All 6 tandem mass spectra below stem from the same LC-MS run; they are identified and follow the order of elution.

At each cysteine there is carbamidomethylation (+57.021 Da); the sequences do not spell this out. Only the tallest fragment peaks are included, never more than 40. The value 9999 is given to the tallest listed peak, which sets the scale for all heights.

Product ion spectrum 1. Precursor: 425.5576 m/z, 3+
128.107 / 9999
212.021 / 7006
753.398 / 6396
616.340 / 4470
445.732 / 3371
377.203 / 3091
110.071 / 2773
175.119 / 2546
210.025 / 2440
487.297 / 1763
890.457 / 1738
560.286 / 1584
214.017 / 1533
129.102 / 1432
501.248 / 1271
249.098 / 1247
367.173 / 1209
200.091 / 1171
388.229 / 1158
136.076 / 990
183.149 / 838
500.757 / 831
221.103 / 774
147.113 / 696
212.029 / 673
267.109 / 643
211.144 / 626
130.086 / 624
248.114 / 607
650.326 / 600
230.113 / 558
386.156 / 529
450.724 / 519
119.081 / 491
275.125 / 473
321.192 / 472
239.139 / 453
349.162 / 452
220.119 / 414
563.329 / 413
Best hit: [+42.0106]-LTQHHEVNVR
Conf.: almost certain, 99%
Molecular formula: C54H87N19O17
Mass error: -1.4 ppm
Bonds covered: 7 of 9
Precursor neutral mass: 1273.651 Da
Peak identities: 128.107 a1 | 753.398 y6 | 616.340 y5 | 445.732 y7²⁺ | 377.203 y6²⁺ | 110.071 H immonium | 175.119 y1 | 487.297 y4 | 890.457 y7 | 560.286 y9²⁺ | 249.098 int HE-H2O | 367.173 int TQH | 388.229 y3 | 500.757 y8-H2O²⁺ | 267.109 int HE | 230.113 int TQ | 275.125 int HH | 239.139 b2-H2O | 349.162 int TQH-H2O

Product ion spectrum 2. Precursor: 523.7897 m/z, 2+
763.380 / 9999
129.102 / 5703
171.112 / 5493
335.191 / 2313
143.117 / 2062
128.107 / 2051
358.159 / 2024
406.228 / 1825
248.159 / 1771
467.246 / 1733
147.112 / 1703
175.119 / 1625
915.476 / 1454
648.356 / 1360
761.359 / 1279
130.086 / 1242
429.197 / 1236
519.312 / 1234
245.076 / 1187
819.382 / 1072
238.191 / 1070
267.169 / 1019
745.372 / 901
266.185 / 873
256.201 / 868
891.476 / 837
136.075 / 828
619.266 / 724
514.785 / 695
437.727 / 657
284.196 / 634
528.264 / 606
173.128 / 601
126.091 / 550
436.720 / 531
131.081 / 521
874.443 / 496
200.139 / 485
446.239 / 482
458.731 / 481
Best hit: [+42.0106]-LKDELASTK
Conf.: almost certain, 99%
Molecular formula: C45H79N11O17
Mass error: -0.7 ppm
Bonds covered: 8 of 8
Precursor neutral mass: 1045.565 Da
Peak identities: 763.380 y7 | 129.102 y1-H2O | 335.191 y3 | 128.107 a1 | 358.159 int DEL | 406.228 y4 | 248.159 y2 | 147.112 y1 | 648.356 y6 | 130.086 y1-NH3 | 429.197 int DELA | 519.312 y5 | 245.076 int DE | 267.169 b2-NH3 | 745.372 y7-H2O | 266.185 b2-H2O | 256.201 a2 | 891.476 y8 | 514.785 precursor-H2O²⁺ | 437.727 y8-NH3²⁺ | 284.196 b2 | 528.264 b4 | 874.443 y8-NH3 | 446.239 y8²⁺

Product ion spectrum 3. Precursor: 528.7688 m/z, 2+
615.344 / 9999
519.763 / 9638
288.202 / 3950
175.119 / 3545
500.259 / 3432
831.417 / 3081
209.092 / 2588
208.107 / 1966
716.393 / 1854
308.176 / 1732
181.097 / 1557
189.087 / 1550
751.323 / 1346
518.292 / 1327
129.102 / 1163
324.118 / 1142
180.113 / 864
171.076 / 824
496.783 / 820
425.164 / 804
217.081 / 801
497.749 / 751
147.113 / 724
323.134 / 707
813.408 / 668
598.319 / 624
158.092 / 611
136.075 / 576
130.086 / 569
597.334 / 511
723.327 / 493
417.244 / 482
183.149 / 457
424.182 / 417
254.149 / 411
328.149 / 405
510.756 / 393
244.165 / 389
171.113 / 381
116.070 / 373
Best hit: QPDTPTELR
Conf.: almost certain, 99%
Molecular formula: C44H73N13O17
Mass error: -1.6 ppm
Bonds covered: 7 of 8
Precursor neutral mass: 1055.523 Da
Peak identities: 615.344 y5 | 519.763 precursor-H2O²⁺ | 288.202 y2 | 175.119 y1 | 831.417 y7 | 209.092 b2-NH3 | 208.107 b2-H2O | 716.393 y6 | 308.176 y5²⁺ | 189.087 int DT-CO | 751.323 b7-H2O | 518.292 y4 | 324.118 b3-NH3 | 425.164 b4-NH3 | 217.081 int DT | 323.134 b3-H2O | 813.408 y7-H2O | 598.319 y5-NH3 | 158.092 y1-NH3 | 597.334 y5-H2O | 417.244 y3 | 424.182 b4-H2O | 328.149 int PTE

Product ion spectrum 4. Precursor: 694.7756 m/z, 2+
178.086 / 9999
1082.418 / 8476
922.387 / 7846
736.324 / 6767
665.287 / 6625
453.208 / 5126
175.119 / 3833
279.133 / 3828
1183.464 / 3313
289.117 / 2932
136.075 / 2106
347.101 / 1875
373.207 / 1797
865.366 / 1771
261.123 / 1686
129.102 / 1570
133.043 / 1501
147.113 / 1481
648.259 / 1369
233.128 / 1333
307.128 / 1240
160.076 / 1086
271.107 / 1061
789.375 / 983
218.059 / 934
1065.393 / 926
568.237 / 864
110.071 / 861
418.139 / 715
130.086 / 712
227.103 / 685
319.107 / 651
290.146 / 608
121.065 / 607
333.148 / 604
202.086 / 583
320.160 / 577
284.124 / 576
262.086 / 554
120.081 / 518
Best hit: [+42.0106]-YTCGEAPDYDR
Conf.: almost certain, 99%
Molecular formula: C58H81N15O23S
Mass error: +1.2 ppm
Bonds covered: 10 of 10
Precursor neutral mass: 1387.537 Da
Peak identities: 178.086 a1 | 1082.418 y9 | 922.387 y8 | 736.324 y6 | 665.287 y5 | 453.208 y3 | 175.119 y1 | 279.133 a2 | 1183.464 y10 | 289.117 b2-H2O | 136.075 Y immonium | 347.101 int CGE | 865.366 y7 | 133.043 C(cam) immonium | 648.259 y5-NH3 | 307.128 b2 | 218.059 int CG | 1065.393 y9-NH3 | 568.237 y4 | 418.139 int CGEA | 319.107 int TCG | 290.146 y2 | 333.148 y5²⁺ | 284.124 int APD | 262.086 int TC

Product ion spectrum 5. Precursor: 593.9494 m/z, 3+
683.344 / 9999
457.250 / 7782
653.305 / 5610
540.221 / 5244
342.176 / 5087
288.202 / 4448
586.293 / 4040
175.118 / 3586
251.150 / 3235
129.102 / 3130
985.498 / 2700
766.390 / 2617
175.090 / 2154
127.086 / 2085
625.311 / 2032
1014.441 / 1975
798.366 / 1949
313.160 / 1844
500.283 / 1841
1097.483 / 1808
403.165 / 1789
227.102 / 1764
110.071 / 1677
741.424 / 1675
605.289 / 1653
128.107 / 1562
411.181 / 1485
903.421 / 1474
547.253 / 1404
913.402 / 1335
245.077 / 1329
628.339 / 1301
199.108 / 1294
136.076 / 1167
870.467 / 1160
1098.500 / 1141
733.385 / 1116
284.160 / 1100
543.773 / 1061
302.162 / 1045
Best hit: HLCEILTDDPEGGPAR
Conf.: almost certain, 99%
Molecular formula: C74H118N22O27S
Mass error: +0.3 ppm
Bonds covered: 11 of 15
Precursor neutral mass: 1778.826 Da
Peak identities: 683.344 y7 | 457.250 y5 | 653.305 b5 | 540.221 b4 | 342.176 y7²⁺ | 586.293 y6 | 175.118 y1 | 251.150 b2 | 766.390 b6 | 625.311 a5 | 1014.441 y10 | 798.366 y8 | 1097.483 b9 | 403.165 int LCE | 227.102 int PE | 110.071 H immonium | 411.181 b3 | 913.402 y9 | 199.108 int PE-CO

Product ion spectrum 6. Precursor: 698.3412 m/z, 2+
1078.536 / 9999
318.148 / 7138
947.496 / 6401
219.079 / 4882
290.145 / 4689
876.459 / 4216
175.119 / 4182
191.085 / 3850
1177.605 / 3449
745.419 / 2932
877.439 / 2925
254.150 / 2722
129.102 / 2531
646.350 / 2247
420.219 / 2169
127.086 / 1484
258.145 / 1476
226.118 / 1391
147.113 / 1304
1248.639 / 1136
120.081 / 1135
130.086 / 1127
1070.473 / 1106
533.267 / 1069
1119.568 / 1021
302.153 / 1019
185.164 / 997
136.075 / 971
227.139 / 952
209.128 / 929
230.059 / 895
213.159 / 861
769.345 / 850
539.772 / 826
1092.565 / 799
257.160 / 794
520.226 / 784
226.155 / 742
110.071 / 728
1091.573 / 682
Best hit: M[+15.9949]AVMAMVIKDDR
Conf.: almost certain, 99%
Molecular formula: C57H102N16O18S3
Mass error: -3.0 ppm
Bonds covered: 10 of 11
Precursor neutral mass: 1394.668 Da
Peak identities: 1078.536 y9 | 318.148 b3 | 947.496 y8 | 219.079 b2 | 290.145 y2 | 876.459 y7 | 175.119 y1 | 191.085 a2 | 1177.605 y10 | 745.419 y6 | 254.150 b3-CH4SO | 646.350 y5 | 1248.639 y11 | 533.267 y4 | 302.153 int AVM | 185.164 int VI-CO | 213.159 int VI | 539.772 y9²⁺ | 520.226 b5

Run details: Organism of origin: Homo sapiens. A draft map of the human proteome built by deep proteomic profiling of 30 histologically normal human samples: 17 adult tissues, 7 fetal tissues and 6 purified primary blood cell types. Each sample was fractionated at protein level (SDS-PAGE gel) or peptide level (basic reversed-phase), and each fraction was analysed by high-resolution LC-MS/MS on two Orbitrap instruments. Recorded for this sample: clinical group: histologically normal; time: adult; material: ovary; extract: SDS-PAGE gel protein fractionation; method: gel fractionation, LTQ Orbitrap Elite; fraction: 21. Proteolytic enzyme: trypsin. The fragmentation method was HCD.